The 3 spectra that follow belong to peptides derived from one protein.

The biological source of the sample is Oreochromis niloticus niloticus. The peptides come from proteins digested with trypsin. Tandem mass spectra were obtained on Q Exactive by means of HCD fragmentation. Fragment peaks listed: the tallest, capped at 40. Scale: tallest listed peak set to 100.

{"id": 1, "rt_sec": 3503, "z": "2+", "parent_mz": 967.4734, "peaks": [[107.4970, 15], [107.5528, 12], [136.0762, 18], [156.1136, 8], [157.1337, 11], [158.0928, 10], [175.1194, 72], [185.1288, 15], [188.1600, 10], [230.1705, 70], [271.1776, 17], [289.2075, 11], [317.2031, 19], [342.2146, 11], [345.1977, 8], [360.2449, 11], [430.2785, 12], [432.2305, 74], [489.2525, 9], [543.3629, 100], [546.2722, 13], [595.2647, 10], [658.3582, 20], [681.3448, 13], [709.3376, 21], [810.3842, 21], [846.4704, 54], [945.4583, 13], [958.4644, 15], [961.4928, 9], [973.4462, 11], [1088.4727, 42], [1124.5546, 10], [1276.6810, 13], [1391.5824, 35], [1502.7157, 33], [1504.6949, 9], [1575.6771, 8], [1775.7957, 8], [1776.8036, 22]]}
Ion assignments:
y1 +R 175.1194
y4 +AAI 430.2785
y5 +L 543.3629
y8 +TSD 846.4704
y9 +D 961.4928
y10 +Y 1124.5546
y14 1502.7157
b1 +(+229.16)-S 317.2031
b2 +D 432.2305
b3 +G 489.2525
b4 +G 546.2722
b5 +Y 709.3376
b6 +T 810.3842
b7 +Y 973.4462
b8 +D 1088.4727
b11 +TSD 1391.5824
y1-NH3 158.0928
y2-NH3 271.1776
y3-NH3 342.2146
a1 289.2075
a5 681.3448
a7 945.4583
prec-H2O++ 958.4644
LA-CO internal 157.1337
LA internal 185.1288
imm. Y 136.0762
whole tag 230.1705
Possible identities:
- (+229.16)-SDGGYTYDTSDLAAIR (near certain, 99%)

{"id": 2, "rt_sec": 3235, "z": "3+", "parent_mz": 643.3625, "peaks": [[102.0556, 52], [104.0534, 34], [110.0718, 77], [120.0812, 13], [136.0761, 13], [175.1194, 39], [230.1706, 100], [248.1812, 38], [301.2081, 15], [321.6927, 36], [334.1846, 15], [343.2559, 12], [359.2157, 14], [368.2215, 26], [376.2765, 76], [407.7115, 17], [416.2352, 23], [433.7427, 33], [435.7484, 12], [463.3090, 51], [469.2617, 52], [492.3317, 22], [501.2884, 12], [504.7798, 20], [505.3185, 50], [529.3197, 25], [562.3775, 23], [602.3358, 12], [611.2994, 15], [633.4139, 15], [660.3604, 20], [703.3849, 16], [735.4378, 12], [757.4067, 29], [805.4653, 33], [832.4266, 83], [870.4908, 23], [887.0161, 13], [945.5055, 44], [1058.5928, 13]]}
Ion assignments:
y1 +K(+229.16) 376.2765
y2 +E 505.3185
y3++ +H 321.6927
y4 +D 757.4067
y5 +L 870.4908
y5++ 435.7484
b1 +(+229.16)-A 301.2081
b3 +AE 501.2884
b4 +T 602.3358
b5 +T 703.3849
b6 +E 832.4266
b7 +I 945.5055
b8 +L 1058.5928
imm. E 102.0556
imm. H 110.0718
whole tag 230.1706
Possible identities:
- (+229.16)-AAETTEILLDHEK(+229.16) (near certain, 99%)

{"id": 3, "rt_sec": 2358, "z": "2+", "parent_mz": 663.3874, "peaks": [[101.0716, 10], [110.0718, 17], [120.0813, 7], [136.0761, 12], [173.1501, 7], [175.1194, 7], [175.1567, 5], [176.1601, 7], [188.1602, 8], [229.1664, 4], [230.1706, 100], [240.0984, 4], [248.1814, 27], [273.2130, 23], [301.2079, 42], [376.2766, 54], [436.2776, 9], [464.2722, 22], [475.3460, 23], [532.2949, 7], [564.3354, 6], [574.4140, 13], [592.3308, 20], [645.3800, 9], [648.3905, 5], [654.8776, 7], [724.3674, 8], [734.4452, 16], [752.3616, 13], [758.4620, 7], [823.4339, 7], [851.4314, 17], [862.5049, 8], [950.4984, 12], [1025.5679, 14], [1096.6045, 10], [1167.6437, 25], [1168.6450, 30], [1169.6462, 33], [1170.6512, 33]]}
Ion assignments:
y1 +K(+229.16) 376.2766
y2 +V 475.3460
y3 +V 574.4140
y4 +C(+57.02) 734.4452
y5 +Q 862.5049
y6 +Y 1025.5679
b1 +(+229.16)-A 301.2079
b2 +Y 464.2722
b3 +Q 592.3308
b4 +C(+57.02) 752.3616
b5 +V 851.4314
b6 +V 950.4984
a1 273.2130
a2 436.2776
a3 564.3354
a4 724.3674
a5 823.4339
prec-NH3++ 654.8776
imm. Q 101.0716
imm. Y 136.0761
whole tag 230.1706
Possible identities:
- (+229.16)-AYQC(+57.02)VVK(+229.16) (near certain, 99%)

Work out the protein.
Arginine--tRNA ligase, cytoplasmic (RARS1, A0A669BY94).

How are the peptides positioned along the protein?
AYQCVVK (294-300), SDGGYTYDTSDLAAIR (382-397), AAETTEILLDHEK (562-574).

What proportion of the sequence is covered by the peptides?
5% of the protein: 36 of 664 residues.